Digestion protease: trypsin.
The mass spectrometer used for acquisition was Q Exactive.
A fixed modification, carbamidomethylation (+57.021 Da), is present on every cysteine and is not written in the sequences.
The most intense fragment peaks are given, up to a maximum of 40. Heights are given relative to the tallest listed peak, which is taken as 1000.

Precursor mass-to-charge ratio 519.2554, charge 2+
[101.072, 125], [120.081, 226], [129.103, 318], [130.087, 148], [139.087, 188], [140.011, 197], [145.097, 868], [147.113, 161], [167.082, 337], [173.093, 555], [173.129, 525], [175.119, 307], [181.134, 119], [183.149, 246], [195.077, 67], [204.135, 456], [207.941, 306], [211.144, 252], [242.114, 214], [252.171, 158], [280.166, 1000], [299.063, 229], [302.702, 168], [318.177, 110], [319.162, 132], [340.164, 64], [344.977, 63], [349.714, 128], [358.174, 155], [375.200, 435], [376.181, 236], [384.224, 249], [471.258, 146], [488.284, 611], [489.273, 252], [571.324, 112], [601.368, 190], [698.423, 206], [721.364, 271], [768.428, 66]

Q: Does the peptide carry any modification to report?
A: Yes; phosphorylation on S3.

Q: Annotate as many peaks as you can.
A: 147.113 -> y1, 204.135 -> y2, 318.177 -> y3, 375.200 -> y4, 488.284 -> y5, 601.368 -> y6, 698.423 -> y7, 349.714 -> y7^2, 173.093 -> b2, 129.103 -> y1-H2O, 130.087 -> y1-NH3, 358.174 -> y4-NH3, 471.258 -> y5-NH3, 384.224 -> y8-H3PO4^2, 242.114 -> b3-H3PO4, 145.097 -> a2, 183.149 -> internal-PL-CO, 211.144 -> internal-PL

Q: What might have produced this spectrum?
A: TAS[+79.9663]PLLGNGK
Reliability: 99%

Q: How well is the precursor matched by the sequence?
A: The calculated m/z is 519.2550, so the error is +0.8 ppm.